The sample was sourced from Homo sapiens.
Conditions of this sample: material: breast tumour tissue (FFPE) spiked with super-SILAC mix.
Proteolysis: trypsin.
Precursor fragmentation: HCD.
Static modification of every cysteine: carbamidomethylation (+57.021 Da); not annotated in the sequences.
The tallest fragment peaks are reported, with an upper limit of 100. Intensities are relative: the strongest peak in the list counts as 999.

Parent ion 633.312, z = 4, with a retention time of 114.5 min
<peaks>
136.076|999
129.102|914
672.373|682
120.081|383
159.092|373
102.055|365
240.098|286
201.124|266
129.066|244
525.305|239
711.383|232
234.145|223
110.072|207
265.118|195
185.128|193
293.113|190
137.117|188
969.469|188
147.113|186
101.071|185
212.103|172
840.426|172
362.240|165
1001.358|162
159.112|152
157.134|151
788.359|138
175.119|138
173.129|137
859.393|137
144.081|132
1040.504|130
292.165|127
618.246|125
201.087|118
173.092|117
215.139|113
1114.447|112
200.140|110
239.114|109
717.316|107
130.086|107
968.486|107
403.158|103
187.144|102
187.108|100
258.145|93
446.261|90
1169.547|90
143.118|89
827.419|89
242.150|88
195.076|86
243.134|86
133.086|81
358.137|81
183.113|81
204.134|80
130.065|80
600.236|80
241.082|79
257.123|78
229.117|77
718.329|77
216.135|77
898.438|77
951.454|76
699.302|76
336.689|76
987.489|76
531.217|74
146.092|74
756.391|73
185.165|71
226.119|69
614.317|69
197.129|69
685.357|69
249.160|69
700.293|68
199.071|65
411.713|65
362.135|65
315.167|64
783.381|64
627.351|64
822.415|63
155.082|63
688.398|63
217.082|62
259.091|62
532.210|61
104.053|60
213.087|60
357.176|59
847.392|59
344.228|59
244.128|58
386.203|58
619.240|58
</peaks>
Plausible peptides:
- QQYESVAAKN[+0.9840]LQEAEEWYKSK - 0.60
- QQYESVAAKNLQ[+0.9840]EAEEWYKSK - 0.35
The fragments leave the site open.
Organism: Homo sapiens
Marked peaks, assuming the first:
mz,ion
101.071,a1
102.055,immonium E
129.102,y1-H2O
130.086,y1-NH3
136.076,immonium Y
147.113,y1
159.092,immonium W
216.135,y2-H2O
234.145,y2
239.114,b2-H2O
240.098,b2-NH3
242.150,int. VAA
257.123,b2
258.145,int. SVA
315.167,int. AKN[+0.9840]
344.228,y3-H2O
357.176,int. N[+0.9840]LQ
362.240,y3
386.203,int. AAKN[+0.9840]
403.158,b3-NH3
411.713,y6-H2O^2
525.305,y4
531.217,b4-H2O
532.210,b4-NH3
618.246,b5-H2O
619.240,b5-NH3
711.383,y5
717.316,b6-H2O
788.359,b7-H2O
822.415,y6-H2O
840.426,y6
859.393,b8-H2O
951.454,y7-H2O
969.469,y7
987.489,b9-H2O
1040.504,y8
1169.547,y9